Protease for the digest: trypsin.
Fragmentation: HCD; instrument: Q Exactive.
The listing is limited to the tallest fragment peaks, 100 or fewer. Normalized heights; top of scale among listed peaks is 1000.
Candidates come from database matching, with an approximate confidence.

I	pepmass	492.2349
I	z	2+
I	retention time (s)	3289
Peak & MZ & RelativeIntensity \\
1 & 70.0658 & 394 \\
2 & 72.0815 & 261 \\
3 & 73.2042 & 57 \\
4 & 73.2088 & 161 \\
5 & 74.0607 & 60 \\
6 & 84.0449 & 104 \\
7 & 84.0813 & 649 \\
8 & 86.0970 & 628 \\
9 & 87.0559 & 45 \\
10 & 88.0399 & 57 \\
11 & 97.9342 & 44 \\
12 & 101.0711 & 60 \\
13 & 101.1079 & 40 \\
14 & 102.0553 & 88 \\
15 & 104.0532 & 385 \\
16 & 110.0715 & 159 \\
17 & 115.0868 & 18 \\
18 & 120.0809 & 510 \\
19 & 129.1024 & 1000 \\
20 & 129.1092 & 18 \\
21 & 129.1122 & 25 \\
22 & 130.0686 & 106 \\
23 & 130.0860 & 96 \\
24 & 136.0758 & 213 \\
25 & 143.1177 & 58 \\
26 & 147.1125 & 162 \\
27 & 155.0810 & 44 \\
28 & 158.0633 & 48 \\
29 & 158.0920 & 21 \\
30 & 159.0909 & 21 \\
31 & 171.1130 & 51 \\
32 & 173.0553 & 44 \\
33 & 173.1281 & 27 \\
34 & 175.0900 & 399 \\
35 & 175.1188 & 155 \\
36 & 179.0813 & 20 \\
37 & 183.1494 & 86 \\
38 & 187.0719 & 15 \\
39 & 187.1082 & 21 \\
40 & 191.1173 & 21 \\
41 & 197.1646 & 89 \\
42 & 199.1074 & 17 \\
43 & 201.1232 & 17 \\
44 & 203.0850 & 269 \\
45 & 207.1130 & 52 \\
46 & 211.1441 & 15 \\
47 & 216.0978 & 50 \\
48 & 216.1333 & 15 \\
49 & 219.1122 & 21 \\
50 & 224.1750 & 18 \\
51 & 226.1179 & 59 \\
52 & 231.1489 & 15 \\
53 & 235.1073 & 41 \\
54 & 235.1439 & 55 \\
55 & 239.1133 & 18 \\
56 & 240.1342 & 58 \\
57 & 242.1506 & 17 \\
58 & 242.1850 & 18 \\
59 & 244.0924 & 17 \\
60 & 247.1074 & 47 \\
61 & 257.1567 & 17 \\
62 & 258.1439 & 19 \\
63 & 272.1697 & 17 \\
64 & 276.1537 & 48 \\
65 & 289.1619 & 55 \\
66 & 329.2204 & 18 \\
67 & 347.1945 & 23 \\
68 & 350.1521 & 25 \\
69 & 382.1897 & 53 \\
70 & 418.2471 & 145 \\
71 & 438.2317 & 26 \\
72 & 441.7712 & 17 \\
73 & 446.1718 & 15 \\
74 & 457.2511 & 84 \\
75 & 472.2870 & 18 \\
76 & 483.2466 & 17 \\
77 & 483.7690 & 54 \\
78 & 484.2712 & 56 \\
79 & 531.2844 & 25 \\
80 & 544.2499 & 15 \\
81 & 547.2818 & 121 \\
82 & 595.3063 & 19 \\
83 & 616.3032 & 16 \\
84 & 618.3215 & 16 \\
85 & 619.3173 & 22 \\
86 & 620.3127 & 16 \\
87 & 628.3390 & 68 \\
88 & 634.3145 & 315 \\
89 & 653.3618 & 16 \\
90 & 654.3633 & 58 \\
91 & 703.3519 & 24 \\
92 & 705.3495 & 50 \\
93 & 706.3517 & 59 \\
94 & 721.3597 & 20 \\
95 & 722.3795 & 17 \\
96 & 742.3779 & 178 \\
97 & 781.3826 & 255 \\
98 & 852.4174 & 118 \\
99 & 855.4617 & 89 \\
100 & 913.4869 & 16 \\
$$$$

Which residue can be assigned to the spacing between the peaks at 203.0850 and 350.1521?
Gap of 147.0671 observed, consistent with residue mass 147.0684 for phenylalanine (F).

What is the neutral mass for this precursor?
M = (m/z − 1.00728) × 2 = 982.455 Da.

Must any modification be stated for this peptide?
None.

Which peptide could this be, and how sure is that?
- MAFSEGSVR (secure)

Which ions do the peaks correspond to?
[(72.0815, "immonium V"), (84.0449, "immonium E-18"), (102.0553, "immonium E"), (104.0532, "immonium M"), (120.0809, "immonium F"), (129.1122, "immonium R"), (158.0920, "y1-17"), (175.0900, "a2"), (175.1188, "y1"), (203.0850, "b2"), (257.1567, "y2-17"), (350.1521, "b3"), (382.1897, "y7-18(2+)"), (547.2818, "y5"), (616.3032, "y6-18"), (634.3145, "y6"), (781.3826, "y7"), (852.4174, "y8")]
Further peaks fit a co-eluting peptide: SKPTPAALSSLENR/3 at m/z 490.94, with b2 216.1333, y2 289.1619, y4 531.2844, y5 618.3215, b7 653.3618, y6 705.3495